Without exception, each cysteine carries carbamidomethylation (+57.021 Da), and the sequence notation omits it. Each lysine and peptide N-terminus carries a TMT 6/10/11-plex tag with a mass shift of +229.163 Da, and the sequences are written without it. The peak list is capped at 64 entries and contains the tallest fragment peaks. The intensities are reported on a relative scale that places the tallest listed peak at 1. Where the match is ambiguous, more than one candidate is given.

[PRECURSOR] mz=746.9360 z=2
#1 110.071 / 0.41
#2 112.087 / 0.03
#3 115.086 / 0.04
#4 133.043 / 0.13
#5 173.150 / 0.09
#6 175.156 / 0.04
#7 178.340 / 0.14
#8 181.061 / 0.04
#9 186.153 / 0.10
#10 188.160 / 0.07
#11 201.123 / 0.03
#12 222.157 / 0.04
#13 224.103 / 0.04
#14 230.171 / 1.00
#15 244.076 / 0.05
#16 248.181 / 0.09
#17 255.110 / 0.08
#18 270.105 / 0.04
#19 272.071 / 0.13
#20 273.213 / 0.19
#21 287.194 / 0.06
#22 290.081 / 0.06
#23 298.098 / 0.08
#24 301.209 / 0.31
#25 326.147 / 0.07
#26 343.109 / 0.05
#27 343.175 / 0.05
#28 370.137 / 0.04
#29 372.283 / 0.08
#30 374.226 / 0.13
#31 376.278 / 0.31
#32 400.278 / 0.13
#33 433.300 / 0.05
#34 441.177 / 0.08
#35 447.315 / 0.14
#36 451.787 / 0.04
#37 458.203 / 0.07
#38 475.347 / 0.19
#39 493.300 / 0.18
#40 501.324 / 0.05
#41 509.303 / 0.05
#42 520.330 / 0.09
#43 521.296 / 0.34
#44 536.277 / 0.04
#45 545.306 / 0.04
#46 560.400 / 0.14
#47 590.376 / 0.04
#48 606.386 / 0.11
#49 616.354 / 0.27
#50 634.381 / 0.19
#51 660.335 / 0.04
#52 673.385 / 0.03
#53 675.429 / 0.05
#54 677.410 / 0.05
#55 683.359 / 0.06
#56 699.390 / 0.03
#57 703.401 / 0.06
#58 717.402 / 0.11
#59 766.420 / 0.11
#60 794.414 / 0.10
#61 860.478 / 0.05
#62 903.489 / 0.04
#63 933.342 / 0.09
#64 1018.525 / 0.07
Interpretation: AVTDTVSDVK (99%)
PTMs: only the fixed ones
Chemical formula: C59[13C]8H115N13[15N]2O22
Theoretical neutral mass: 1491.8550 Da
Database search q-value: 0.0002
Taxon: Homo sapiens
Neutral mass: 1491.857 Da
Residues the ladder does not order: none
Peak identities:
cleaved tag: 230.171
y_1: 376.278
b_1: 301.209
b_4: 616.354
a_1: 273.213
y_2: 475.347
b_2: 400.278
b_5: 717.402
a_2: 372.283
b_8: 1018.525
y_4: 677.410
b_3: 501.324
y_3: 590.376
b_5-18: 699.390

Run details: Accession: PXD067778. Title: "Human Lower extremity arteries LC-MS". Species sampled: Homo sapiens. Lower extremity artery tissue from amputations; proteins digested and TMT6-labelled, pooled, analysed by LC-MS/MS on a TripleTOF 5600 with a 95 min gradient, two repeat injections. The sample: material: lower extremity artery. The digestion used trypsin. Measured on TripleTOF 5600 (HCD).